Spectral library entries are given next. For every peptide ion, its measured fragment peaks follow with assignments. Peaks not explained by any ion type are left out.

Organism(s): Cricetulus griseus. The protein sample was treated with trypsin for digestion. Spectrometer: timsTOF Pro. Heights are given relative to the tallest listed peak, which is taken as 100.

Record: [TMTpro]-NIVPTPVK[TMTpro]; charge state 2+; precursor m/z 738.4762
(1475.94, 100) p;
(944.61, 5) y6;
(845.54, 41) y5;
(829.51, 6) b5;
(748.49, 3) y4;
(647.44, 23) y3;
(631.41, 31) b3;
(603.41, 5) a3;
(532.34, 16) b2;
(504.35, 8) a2;
(451.32, 4) y1;
(419.26, 9) b1
Confidence in the match: 99%